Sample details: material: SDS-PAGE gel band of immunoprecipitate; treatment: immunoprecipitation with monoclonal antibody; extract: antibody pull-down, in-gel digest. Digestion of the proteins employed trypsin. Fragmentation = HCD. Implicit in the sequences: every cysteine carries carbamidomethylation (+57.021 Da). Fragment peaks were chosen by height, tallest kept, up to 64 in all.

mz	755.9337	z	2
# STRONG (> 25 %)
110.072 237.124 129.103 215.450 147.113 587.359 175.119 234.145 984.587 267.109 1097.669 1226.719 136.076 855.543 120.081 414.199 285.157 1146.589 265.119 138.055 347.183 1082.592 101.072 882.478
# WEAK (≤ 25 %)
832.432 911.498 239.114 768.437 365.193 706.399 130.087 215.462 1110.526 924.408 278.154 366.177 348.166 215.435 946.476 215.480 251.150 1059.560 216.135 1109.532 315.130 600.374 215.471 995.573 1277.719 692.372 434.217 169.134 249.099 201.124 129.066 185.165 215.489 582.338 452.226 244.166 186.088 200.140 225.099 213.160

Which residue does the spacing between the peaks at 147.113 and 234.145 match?
The residue matching the gap of 87.032 is serine (S), residue mass 87.032.

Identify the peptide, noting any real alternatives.
* VGQEIEVRPGIVSK (fairly high)
* VGQELEVRPGIVSK (very low)

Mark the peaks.
101.072: imm Q, 129.103: a2, 130.087: y1-NH3, 147.113: y1, 216.135: y2-H2O, 234.145: y2, 285.157: b3, 315.130: internal-GQE, 414.199: b4, 600.374: y6, 706.399: y13(2+), 855.543: y8, 911.498: b8, 984.587: y9, 1097.669: y10, 1226.719: y11, 1277.719: b12

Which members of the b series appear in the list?
b3, b4, b8 and b12.

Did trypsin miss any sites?
None.

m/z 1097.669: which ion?
That peak, m/z 1097.669, is y10: the last 10 residues (IEVRPGIVSK), charge 1+.

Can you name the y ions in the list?
y1, y2, y6, y8, y9, y10, y11 and y13.